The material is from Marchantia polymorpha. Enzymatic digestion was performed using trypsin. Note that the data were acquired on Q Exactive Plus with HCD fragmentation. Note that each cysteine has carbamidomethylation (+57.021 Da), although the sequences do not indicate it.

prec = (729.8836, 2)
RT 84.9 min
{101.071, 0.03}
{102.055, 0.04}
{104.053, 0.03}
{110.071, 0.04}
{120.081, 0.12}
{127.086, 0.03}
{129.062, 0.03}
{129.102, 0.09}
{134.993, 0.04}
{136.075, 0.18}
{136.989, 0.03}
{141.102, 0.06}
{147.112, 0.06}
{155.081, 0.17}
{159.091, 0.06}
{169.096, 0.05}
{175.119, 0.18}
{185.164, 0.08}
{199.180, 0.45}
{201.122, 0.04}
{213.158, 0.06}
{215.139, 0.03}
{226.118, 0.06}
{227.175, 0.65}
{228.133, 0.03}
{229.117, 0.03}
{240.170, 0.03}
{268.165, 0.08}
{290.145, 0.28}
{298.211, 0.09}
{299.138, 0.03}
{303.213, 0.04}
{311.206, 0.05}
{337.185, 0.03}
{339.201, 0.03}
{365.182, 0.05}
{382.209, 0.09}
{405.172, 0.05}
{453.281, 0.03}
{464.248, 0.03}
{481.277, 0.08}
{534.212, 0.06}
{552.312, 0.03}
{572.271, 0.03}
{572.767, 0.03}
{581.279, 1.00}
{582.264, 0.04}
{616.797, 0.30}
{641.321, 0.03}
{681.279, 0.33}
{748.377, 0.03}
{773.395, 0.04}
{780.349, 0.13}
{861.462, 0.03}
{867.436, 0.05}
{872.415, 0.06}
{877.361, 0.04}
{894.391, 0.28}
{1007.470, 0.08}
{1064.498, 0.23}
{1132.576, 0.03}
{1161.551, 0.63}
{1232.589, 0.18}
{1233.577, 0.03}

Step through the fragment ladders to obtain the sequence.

In neutral form, the 2+ precursor at m/z 729.8836 has a mass of 1457.753 Da.

y ions read from the C-terminal end; the starting point is water plus a proton (19.018):
y1 175.119: +156.101 = R
y2 290.145: +115.026 = D
y3 405.172: +115.027 = D
y4 534.212: +129.040 = E
y5 681.279: +147.067 = F
y6 780.349: +99.070 = V
y7 894.391: +114.042 = N
y8 1007.470: +113.079 = L/I
y9 1064.498: +57.028 = G
y10 1161.551: +97.053 = P
y11 1232.589: +71.038 = A
Gap between the last y ion and the whole peptide (MH+): 226.17 = a mass that would fit L/I + L/I

b-ion series, N-terminus onward, starting at 1.007 (a proton):
b2 227.175: +226.168 = a mass that would fit L/I + L/I
b3 298.211: +71.036 = A

Together the steps give {226.168}APGLNVFEDDR, with each open stretch written as its mass. Mass does not tell L from I, so L stands for either.

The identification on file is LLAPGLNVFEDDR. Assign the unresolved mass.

226.168 = LL (calculated 226.168)
Its calculated mass is 1457.751 Da, and the precursor gives 1457.753.

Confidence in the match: 0.99
Matched peaks: [(581.279, "y(10) 2+"), (227.175, "b(2)"), (1161.551, "y(10)"), (199.180, "a(2)"), (681.279, "y(5)"), (616.797, "y(11) 2+"), (290.145, "y(2)"), (894.391, "y(7)"), (1064.498, "y(9)"), (175.119, "y(1)"), (1232.589, "y(11)"), (155.081, "internal PG"), (780.349, "y(6)"), (120.081, "Imm-F"), (298.211, "b(3)"), (382.209, "internal PGLN"), (268.165, "internal PGL"), (1007.470, "y(8)"), (481.277, "internal PGLNV"), (534.212, "y(4)"), (141.102, "internal AP-CO"), (226.118, "internal APG"), (169.096, "internal AP"), (405.172, "y(3)"), (102.055, "Imm-E"), (877.361, "y(7)-NH3"), (572.767, "y(10)-NH3 2+"), (572.271, "y(10)-H2O 2+"), (228.133, "internal LN"), (127.086, "internal PG-CO"), (339.201, "internal LAPG")]